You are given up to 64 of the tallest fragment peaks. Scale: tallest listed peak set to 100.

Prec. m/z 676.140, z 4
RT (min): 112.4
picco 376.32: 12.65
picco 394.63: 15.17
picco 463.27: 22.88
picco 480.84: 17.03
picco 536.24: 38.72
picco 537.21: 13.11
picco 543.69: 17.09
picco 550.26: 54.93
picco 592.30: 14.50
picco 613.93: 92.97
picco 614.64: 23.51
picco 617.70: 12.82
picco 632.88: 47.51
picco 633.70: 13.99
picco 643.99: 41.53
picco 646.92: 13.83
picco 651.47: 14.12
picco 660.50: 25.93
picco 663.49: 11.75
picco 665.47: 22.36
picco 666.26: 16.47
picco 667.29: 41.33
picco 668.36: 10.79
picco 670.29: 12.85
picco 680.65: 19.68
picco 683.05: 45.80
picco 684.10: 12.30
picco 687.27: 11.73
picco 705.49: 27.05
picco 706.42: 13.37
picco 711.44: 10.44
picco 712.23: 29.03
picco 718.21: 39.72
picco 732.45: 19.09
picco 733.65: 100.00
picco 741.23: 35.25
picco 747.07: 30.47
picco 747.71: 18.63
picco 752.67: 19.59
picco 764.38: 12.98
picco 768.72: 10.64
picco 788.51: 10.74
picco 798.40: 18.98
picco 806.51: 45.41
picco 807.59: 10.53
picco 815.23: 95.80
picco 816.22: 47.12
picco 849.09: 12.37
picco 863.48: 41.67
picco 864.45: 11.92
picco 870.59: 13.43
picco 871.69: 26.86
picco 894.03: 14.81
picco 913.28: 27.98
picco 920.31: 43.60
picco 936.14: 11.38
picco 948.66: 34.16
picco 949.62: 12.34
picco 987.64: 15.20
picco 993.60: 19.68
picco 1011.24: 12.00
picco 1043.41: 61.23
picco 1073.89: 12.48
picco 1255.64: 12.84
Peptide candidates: {"[TMT6plex]-FAGSITGPLYTHRPPITISSK[TMT6plex]": 0.99}
Modifications: a TMT 6/10/11-plex tag on the N-terminus and a TMT 6/10/11-plex tag on K21 | Elemental formula: C119[13C]8H203N29[15N]2O33 | Calculated mass: 2700.5369 Da | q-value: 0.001 | Organism: Homo sapiens | Precursor neutral mass: 2700.531 Da | Residues the ladder does not order: F1-S4
Fragment matches: {"y1": 376.32, "y2": 463.27, "y3": 550.26, "y4": 663.49, "y5": 764.38, "y8^2": 536.24, "y9^2": 614.64, "y10^2": 683.05, "y11^2": 733.65, "y12^2": 815.23, "y13^2": 871.69, "y14^2": 920.31, "y14^3": 613.93, "y15^2": 948.66, "y15^3": 632.88, "b4": 592.30, "b5": 705.49, "b6": 806.51, "b7": 863.48, "b15^2": 913.28, "b16^3": 646.92, "b17^3": 680.65, "b18^3": 718.21, "b6-H2O": 788.51, "b17-H2O^2": 1011.24, "b11-H2O^2 or y16-H2O^3": 660.50, "b5+i": 706.42, "b6+i": 807.59}

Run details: The specimen is from Homo sapiens. Digest: trypsin. Acquisition: CID on Orbitrap Fusion. The fragment scans are low resolution (about ±0.5 m/z).